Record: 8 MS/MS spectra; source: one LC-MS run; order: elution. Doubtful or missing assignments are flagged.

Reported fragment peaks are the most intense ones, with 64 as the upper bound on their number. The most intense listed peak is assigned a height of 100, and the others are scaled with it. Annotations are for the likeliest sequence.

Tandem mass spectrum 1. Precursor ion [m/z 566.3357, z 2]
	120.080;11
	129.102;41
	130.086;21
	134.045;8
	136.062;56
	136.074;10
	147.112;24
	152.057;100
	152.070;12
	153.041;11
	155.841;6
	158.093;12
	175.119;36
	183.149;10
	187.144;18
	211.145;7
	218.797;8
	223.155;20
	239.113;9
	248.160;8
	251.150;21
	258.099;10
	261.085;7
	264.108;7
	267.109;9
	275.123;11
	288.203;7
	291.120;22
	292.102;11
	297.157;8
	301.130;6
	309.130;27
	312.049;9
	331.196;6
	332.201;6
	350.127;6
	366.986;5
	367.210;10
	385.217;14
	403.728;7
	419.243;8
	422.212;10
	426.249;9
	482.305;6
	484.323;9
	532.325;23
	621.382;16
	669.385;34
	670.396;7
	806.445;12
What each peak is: 147.112 y_1+; 248.160 y_2+; 385.217 y_3+; 309.130 b_3+; 422.212 b_4+; 129.102 y_1-H2O+; 130.086 y_1-NH3+; 367.210 y_3-H2O+; 291.120 b_3-H2O+; 292.102 b_3-NH3+
Possible identities: {"GNHLVILHTK": "fairly high, 85%"}
Monoisotopic mass: 1130.6560 Da; Matched intensity: 24%; Source protein: Sulfatase (PMI3576, B4EWG8); Organism: Proteus mirabilis

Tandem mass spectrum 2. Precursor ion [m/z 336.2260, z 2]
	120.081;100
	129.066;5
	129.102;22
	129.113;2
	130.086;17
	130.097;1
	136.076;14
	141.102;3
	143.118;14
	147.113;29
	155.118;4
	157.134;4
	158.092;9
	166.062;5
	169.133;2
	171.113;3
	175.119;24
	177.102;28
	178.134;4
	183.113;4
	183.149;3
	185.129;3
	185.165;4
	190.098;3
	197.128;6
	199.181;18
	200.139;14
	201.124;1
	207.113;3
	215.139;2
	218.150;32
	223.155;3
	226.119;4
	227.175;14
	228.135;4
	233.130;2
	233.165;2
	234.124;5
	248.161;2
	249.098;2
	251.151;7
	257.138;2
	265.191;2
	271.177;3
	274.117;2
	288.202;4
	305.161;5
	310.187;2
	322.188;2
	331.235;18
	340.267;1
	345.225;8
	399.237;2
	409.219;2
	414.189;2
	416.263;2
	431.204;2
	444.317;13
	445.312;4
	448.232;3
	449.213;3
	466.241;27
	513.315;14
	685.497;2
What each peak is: 147.113 y_1+; 218.150 y_2+; 331.235 y_3+; 444.317 y_4+; 228.135 b_3+; 129.102 y_1-H2O+; 130.086 y_1-NH3+; 201.124 y_2-NH3+; 200.139 a_3+
Possible identities: {"GGLILAK": "low, 60%"}

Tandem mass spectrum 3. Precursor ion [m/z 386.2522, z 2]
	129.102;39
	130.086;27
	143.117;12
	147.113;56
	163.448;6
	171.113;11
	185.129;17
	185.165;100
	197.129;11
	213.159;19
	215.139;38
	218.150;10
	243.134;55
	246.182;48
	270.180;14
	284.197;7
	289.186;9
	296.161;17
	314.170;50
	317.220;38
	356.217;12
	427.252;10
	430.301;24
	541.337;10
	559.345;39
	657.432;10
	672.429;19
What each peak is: 147.113 y_1+; 246.182 y_2+; 317.220 y_3+; 430.301 y_4+; 559.345 y_5+; 672.429 y_6+; 213.159 b_2+; 129.102 y_1-H2O+; 130.086 y_1-NH3+; 541.337 y_5-H2O+; 185.165 a_2+; 143.117 internal AV-CO; 171.113 internal AV; 185.129 internal IA; 215.139 internal IE-CO; 243.134 internal IE; 284.197 internal IAV; 296.161 internal EIA-H2O; 314.170 internal EIA; 356.217 internal IEI; 427.252 internal IEIA
Possible identities: {"VIEIAVK": "high, 98%"}
Monoisotopic mass: 770.4902 Da; Matched intensity: 92%; Source protein: Large ribosomal subunit protein uL13 (rplM, B4EXL9); Organism: Proteus mirabilis

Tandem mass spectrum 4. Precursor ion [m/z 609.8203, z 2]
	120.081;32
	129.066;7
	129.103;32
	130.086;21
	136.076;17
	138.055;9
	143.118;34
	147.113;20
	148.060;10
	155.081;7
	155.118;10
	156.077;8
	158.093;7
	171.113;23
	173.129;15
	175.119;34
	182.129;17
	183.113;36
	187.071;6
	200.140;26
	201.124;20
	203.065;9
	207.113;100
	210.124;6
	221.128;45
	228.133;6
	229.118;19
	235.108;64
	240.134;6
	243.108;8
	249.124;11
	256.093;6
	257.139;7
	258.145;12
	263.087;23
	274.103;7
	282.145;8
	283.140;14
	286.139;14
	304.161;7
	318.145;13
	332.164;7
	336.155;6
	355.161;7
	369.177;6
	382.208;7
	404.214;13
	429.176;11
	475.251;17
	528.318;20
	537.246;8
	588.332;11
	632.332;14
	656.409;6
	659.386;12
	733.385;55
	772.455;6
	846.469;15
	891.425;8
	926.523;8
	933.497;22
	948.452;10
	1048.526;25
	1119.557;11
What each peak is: none made
Possible identities: no confident match

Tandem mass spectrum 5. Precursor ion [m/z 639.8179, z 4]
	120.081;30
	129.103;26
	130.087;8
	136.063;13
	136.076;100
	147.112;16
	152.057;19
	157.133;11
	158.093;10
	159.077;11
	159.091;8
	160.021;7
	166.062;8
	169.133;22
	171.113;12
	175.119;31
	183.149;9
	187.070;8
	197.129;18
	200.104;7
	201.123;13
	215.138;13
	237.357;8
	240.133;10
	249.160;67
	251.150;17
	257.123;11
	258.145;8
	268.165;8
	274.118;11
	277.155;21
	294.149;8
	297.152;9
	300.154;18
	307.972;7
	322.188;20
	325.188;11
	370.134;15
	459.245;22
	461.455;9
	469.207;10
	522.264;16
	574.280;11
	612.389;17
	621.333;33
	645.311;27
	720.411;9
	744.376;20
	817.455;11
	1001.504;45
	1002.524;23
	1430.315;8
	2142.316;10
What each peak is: 175.119 y_1+; 322.188 y_2+; 522.264 y_4+; 621.333 y_5+; 720.411 y_6+; 817.455 y_7+; 251.150 b_2+; 158.093 y_1-NH3+; 300.154 internal VAE; 120.081 imm(F); 136.076 imm(Y)
Possible identities: {"LHM(ox)QQAVYHHYSDIPVVAEFR": "fairly high, 90%"}
Monoisotopic mass: 2555.2380 Da; Matched intensity: 32%; Source protein: Nicotinate phosphoribosyltransferase (pncB, B4EVC0); Organism: Proteus mirabilis

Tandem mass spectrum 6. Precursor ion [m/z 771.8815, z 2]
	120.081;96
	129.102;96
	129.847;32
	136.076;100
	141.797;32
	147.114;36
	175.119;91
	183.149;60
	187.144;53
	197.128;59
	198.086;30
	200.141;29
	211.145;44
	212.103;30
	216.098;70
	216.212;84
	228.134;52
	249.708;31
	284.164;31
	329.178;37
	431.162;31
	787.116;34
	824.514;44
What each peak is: none made
Possible identities: none found

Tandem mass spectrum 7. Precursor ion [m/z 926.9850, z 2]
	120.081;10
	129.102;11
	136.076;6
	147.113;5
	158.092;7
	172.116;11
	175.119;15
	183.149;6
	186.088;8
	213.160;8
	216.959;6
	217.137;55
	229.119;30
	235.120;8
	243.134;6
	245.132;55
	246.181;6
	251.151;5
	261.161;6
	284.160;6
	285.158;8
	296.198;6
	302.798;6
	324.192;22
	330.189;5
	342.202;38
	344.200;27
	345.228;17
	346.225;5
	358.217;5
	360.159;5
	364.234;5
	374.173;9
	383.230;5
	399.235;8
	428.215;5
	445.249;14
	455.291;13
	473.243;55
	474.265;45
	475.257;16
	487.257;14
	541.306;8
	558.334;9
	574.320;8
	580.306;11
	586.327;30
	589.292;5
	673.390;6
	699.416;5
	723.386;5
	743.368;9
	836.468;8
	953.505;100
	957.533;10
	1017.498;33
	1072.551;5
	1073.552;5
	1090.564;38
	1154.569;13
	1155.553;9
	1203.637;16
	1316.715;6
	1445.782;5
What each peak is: none made
Possible identities: no peptide assigned

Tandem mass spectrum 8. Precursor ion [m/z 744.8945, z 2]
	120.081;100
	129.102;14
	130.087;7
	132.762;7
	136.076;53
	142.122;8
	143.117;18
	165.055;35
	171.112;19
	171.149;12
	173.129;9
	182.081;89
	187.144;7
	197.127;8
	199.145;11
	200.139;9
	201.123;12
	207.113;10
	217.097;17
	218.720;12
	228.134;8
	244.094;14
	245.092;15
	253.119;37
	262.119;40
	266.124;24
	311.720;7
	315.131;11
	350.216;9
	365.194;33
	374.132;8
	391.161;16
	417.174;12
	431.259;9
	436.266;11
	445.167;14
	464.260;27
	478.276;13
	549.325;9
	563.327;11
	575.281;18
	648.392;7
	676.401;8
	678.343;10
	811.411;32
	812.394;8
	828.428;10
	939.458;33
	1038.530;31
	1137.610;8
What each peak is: none made
Possible identities: unknown

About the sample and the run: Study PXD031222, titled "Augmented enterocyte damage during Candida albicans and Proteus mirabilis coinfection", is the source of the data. Organisms in this study: Candida albicans and Proteus mirabilis HI4320. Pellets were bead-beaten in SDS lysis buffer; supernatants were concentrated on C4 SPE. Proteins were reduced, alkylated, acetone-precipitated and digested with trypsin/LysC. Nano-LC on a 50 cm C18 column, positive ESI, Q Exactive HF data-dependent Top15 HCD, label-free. Conditions of this sample: strain: HI4320; medium: KBM cell culture medium; treatment: none (unconditioned medium); time: 5 h. Digestion: trypsin. Instrument | Q Exactive HF.